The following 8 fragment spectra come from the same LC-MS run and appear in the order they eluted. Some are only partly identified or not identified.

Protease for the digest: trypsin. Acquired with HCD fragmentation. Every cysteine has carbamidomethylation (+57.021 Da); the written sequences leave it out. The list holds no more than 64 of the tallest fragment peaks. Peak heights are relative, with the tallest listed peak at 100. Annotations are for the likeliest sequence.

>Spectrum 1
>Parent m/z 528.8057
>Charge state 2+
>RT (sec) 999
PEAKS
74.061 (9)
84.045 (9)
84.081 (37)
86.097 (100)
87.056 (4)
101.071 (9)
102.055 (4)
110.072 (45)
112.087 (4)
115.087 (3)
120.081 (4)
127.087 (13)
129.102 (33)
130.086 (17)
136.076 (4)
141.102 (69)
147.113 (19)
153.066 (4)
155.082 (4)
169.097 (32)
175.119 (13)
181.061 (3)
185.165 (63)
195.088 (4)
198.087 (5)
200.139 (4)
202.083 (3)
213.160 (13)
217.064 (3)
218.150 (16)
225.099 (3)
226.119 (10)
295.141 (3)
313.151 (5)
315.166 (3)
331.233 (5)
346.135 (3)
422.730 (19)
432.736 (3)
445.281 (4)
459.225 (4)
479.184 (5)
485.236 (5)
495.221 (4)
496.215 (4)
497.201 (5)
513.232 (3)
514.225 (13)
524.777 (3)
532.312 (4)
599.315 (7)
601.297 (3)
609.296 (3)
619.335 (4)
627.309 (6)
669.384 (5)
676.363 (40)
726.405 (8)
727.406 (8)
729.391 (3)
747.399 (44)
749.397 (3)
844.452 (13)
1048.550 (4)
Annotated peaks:
84.08 imm. K-NH3
86.10 imm. L/I
87.06 imm. N
129.10 y1-H2O
130.09 y1-NH3
141.10 int. PA-CO
147.11 y1
169.10 int. PA
185.17 a2
200.14 y2-H2O
202.08 int. SN
213.16 b2
218.15 y2
226.12 int. PAG
313.15 int. PAGS
315.17 int. SNL
331.23 y3
346.14 int. GSSN
422.73 y9(2+)
445.28 y4
514.23 int. PAGSSN
532.31 y5
619.34 y6
676.36 y7
729.39 y8-H2O
747.40 y8
844.45 y9
Sequence: VLPAGSSNLAK
Chance of being right: 0.50
Alternative assignments: VIPAGSSNLAK (0.50)
Neutral mass: 1055.597 Da

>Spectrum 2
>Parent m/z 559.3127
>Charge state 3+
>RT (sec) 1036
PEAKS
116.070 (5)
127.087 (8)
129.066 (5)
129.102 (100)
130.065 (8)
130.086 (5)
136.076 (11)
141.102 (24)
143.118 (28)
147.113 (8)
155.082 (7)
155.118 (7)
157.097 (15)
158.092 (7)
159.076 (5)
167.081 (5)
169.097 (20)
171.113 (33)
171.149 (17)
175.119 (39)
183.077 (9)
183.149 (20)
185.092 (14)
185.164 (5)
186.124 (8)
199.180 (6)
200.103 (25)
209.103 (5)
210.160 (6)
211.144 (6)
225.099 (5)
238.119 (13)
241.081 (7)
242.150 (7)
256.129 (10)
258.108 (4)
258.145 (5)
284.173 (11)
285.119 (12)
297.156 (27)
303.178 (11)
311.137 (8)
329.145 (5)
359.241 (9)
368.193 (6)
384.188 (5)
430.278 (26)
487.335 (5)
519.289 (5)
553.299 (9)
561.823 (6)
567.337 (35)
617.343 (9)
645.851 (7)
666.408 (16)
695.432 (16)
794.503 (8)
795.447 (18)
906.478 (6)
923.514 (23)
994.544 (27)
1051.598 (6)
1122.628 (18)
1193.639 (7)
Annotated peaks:
129.10 y1-H2O
130.09 y1-NH3
143.12 a2
147.11 y1
171.11 b2
258.15 b3
487.34 y4
561.82 y10(2+)
617.34 y11-NH3(2+)
695.43 y6
794.50 y7
1051.60 y9
Sequence: VASPAQAQEVHAALRK
Chance of being right: 0.99
Error: -0.2 ppm | Neutral mass: 1674.916 Da | Order not fixed by the main ion series: V1-A2, P4-Q6, Q8-E9, H11-A12, A13-R15

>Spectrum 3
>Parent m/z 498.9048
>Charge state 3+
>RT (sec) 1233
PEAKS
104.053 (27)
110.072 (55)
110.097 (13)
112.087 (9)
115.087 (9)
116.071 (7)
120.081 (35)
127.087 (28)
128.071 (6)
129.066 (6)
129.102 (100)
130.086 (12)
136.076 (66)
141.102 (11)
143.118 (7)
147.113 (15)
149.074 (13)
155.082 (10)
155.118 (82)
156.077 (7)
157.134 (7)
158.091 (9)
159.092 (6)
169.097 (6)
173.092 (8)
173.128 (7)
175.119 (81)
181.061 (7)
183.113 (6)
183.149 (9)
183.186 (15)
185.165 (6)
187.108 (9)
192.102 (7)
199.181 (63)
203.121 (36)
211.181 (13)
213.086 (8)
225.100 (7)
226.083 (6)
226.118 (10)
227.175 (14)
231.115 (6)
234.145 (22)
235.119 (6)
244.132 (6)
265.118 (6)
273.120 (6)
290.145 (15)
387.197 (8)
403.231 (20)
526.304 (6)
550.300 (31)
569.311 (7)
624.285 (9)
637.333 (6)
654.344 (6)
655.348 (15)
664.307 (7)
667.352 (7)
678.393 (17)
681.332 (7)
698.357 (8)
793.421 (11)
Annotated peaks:
104.05 imm. M
112.09 imm. R-NH3
120.08 imm. F
158.09 y1-NH3
175.12 y1
203.12 a2
231.12 b2
273.12 y2-NH3
290.15 y2
403.23 y3
550.30 y4
624.29 y10-NH3(2+)
678.39 y5
793.42 y6
Sequence: VMQNNDDKFLDR
Chance of being right: 0.99
Error: -0.5 ppm | Neutral mass: 1493.693 Da | Order not fixed by the main ion series: V1-M2, Q3-D6

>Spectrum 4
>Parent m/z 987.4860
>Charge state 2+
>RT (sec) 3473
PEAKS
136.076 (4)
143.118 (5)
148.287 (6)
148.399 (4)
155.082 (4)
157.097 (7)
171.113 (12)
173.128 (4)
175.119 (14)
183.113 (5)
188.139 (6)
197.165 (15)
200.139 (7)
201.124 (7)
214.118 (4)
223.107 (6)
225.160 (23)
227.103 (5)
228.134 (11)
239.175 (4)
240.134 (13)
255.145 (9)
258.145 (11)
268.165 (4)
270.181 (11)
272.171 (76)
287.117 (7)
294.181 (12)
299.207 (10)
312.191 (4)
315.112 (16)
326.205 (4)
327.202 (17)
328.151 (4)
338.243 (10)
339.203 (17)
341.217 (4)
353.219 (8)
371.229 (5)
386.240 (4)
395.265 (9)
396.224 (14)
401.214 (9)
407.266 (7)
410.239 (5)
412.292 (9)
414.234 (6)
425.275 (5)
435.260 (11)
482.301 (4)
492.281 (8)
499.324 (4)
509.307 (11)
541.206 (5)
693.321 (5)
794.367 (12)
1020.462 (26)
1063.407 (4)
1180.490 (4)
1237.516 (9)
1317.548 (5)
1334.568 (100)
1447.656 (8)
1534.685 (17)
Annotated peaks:
136.08 imm. Y
143.12 int. LG-CO
155.08 int. PG
157.10 b2
171.11 int. LG
173.13 int. LS-CO
175.12 y1
183.11 int. LS-H2O
201.12 int. LS
227.10 int. PE
240.13 int. GLS-H2O
255.15 y2-NH3
258.15 int. GLS
268.17 int. LPG
270.18 b3
272.17 y2
299.21 a4
315.11 int. PGC
327.20 b4
328.15 int. PET
371.23 int. LGLS
401.21 y3
509.31 b6-H2O
541.21 int. PGCPE
693.32 y5
794.37 y6
1020.46 y8
1180.49 y9
1237.52 y10
1317.55 y11-NH3
1334.57 y11
1447.66 y12
1534.69 y13
Sequence: GVLGLSLPGCPETYEEPR
Chance of being right: 0.99
Error: +0.5 ppm | Neutral mass: 1972.957 Da | Order not fixed by the main ion series: G1-V2, P11-E12, Y14-E15

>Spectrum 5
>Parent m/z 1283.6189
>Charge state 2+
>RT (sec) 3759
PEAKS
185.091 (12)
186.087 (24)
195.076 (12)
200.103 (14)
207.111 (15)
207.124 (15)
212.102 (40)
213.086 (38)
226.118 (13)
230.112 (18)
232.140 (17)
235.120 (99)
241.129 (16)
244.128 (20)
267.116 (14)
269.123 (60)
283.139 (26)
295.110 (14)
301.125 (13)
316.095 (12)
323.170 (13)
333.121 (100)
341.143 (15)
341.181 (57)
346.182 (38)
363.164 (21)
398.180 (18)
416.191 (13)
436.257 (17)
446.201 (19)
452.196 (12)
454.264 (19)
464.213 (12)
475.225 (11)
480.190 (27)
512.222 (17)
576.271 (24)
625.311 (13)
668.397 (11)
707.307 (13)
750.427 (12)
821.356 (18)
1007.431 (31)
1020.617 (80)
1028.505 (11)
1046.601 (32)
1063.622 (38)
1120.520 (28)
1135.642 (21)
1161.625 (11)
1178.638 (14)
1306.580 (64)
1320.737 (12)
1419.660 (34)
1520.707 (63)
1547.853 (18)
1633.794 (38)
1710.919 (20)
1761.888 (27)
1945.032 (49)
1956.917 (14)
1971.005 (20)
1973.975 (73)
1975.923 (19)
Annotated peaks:
207.11 a2
341.18 int. PDK
346.18 y3
363.16 b3
446.20 b4-H2O
454.26 int. PDKL
464.21 b4
475.23 y4
576.27 y5
668.40 int. PDKLTL
707.31 y6
821.36 y7
1007.43 y8
1028.51 b9-H2O
1120.52 y9
1306.58 y11
1419.66 y12
1520.71 y13
1633.79 y14
1761.89 y15
1973.98 y17
Sequence: YAQTEPDKLTLGEIWNMTEGNR
Chance of being right: 0.99
Error: +2.5 ppm | Neutral mass: 2565.223 Da | Order not fixed by the main ion series: Y1-Q3, P6-D7, G12-E13, G20-R22

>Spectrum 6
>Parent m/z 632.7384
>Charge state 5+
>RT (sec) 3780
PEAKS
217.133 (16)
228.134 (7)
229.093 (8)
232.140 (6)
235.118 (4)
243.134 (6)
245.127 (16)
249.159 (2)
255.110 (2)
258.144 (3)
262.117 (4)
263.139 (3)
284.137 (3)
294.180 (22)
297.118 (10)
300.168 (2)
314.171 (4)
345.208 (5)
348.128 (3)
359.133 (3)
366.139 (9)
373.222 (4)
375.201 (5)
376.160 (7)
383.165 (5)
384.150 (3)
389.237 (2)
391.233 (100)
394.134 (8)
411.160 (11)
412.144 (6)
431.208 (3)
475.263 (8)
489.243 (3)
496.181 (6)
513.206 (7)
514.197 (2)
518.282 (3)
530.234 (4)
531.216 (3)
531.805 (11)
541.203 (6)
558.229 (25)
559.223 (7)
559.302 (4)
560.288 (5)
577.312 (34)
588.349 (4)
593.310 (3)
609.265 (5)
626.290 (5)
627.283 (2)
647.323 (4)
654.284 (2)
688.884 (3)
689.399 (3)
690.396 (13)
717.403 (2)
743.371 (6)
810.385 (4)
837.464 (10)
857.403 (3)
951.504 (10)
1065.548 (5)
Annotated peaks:
217.13 b3(2+)
232.14 y2
249.16 a2
475.26 y8(2+)
531.81 y9(2+)
588.35 y10(2+)
593.31 b10(2+)
688.88 y12(2+)
717.40 b6
743.37 b12(2+)
951.50 b8
Sequence: LYRNGIYAPHWNINANSLLYVIRGEGR
Chance of being right: 0.90
Error: +0.9 ppm | Neutral mass: 3158.656 Da | Order not fixed by the main ion series: L1-R3, N4-I6, Y7-A8, P9-H10, W11-N12, I13-A15, N16-S17, Y20-E25, G26-R27
Another precursor seems to contribute: NILEAAFNTNYEEIEK (3+), giving b2 228.13, y3 389.24, y4 518.28, y5 647.32, y6 810.39

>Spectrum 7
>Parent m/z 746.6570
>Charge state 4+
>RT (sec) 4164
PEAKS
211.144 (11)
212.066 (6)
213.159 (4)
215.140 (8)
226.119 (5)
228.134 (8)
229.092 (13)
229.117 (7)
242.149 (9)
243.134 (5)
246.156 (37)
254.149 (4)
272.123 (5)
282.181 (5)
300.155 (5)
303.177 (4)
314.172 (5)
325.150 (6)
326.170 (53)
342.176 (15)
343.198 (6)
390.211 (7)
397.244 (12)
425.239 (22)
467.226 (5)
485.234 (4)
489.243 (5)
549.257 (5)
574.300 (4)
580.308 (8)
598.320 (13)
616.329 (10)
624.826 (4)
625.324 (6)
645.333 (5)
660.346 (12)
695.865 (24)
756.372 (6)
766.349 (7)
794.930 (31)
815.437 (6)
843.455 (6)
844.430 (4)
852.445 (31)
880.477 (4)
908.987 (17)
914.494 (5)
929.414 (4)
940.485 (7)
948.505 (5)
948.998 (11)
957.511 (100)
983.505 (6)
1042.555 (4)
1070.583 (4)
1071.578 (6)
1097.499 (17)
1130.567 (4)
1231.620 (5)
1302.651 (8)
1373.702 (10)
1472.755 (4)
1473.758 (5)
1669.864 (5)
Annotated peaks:
211.14 int. LP
213.16 int. VI
228.13 int. IN
229.09 int. NN
229.12 int. LD
242.15 b3
246.16 y2
314.17 y5-H2O(2+)
326.17 int. PLD
342.18 int. INN
343.20 b4
425.24 int. PLDV
489.24 y4
574.30 y9(2+)
598.32 b7-H2O
616.33 b7
624.83 y10(2+)
625.32 y10(2+) isotope
645.33 y5
660.35 y11(2+)
695.87 y12(2+)
756.37 y6-NH3
794.93 y14(2+)
843.46 b9
852.45 y15(2+)
908.99 y16(2+)
940.49 b10-NH3
948.51 y17-H2O(2+)
949.00 y17-NH3(2+)
957.51 b10
983.51 y8-NH3
1070.58 b11
1071.58 b11 isotope
1130.57 y9-NH3
1231.62 y10-NH3
1302.65 y11-NH3
1373.70 y12-NH3
1472.76 y13-NH3
1473.76 y13-NH3 isotope
Sequence: LAGTSSVINNLPLDVVAATFNLQRNEAR
Chance of being right: 0.99
Error: +3.4 ppm | Neutral mass: 2982.599 Da | Order not fixed by the main ion series: L1-G3, S5-V7, I8-N9, F20-Q23, N25-E26, A27-R28

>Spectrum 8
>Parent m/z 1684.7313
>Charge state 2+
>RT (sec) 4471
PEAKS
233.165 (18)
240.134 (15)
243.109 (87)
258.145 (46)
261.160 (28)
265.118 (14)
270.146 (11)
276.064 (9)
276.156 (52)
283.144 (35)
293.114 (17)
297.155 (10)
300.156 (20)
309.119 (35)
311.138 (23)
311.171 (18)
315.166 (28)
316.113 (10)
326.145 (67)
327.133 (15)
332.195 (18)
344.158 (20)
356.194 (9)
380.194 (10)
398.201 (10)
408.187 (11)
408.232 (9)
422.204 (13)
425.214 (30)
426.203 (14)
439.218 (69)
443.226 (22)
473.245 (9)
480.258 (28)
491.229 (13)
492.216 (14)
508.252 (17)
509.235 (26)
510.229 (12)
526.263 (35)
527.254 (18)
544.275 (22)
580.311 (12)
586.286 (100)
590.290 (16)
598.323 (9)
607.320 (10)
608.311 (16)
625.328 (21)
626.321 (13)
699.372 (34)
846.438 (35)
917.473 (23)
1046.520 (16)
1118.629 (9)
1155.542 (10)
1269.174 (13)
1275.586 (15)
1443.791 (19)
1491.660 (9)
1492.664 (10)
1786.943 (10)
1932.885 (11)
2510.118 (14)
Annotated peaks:
233.17 int. FI-CO
243.11 int. NQ
258.15 y2-H2O
261.16 int. FI
265.12 int. YE-CO
276.06 int. DC
276.16 y2
283.14 int. FY-CO
293.11 int. YE
297.16 b3-H2O
311.14 int. FY
315.17 b3
316.11 int. DEA
326.15 int. NQT-H2O
332.20 int. AFI
344.16 int. NQT
356.19 int. LNQ
425.21 b4-H2O
426.20 b4-NH3
439.22 y3
443.23 b4
526.26 b5-H2O
544.28 b5
586.29 y4
625.33 b6-H2O
626.32 b6-NH3
699.37 y5
846.44 y6
917.47 y7
1046.52 y8
1275.59 y10
1491.66 y12
1492.66 y12 isotope
Sequence: SLNQTVFGSYGVDCSFDTDNDEAFIFYEK
Chance of being right: 0.90
Error: -0.7 ppm | Neutral mass: 3367.448 Da | Order not fixed by the main ion series: S1-N3, V6-D17, T18-D19, N20-D21, E28-K29